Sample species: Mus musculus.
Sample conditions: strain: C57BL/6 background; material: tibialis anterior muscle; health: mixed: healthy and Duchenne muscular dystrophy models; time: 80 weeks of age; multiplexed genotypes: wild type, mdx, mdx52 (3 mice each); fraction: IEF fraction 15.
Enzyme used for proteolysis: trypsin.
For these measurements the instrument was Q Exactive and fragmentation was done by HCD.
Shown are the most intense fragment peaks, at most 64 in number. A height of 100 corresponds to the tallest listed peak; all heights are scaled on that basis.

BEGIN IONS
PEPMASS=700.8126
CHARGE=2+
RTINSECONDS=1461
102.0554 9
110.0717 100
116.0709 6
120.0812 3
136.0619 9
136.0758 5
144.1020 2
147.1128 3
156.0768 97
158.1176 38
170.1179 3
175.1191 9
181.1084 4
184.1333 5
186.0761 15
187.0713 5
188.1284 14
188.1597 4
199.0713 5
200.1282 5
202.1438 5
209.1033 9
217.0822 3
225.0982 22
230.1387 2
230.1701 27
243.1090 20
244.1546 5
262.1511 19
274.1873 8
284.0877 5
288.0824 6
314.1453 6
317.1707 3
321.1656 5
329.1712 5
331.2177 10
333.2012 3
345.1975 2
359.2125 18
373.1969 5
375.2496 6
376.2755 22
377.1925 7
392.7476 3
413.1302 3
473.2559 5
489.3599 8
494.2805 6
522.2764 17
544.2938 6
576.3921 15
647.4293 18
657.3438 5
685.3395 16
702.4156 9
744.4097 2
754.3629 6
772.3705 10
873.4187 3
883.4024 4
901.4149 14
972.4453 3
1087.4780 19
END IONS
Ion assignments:
156.0768 y1
243.1090 y2
314.1453 y3
359.2125 b1
522.2764 b2
685.3395 b3
772.3705 b4
901.4149 b5
972.4453 b6
1087.4780 b7
225.0982 y2-18
754.3629 b4-18
883.4024 b5-18
331.2177 a1
494.2805 a2
657.3438 a3
873.4187 a5
187.0713 AD internal
199.0713 SE-18 internal
217.0822 SE internal
102.0554 immonium E
110.0717 immonium H
136.0758 immonium Y
230.1701 intact tag
Matches:
- (tmt)-EYYSEADASH | 0.99
Mods: a TMT 6/10/11-plex tag on the N-terminus | Molecular formula: C58[13C]4H86N13[15N]O23 | Mass error: +0.8 ppm | Explained intensity: 58% | Cleavages seen: 9 of 9 | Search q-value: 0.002 | Precursor neutral mass: 1399.611 Da | Specificity: one end was not made by the enzyme | Order not shown by the fragments: none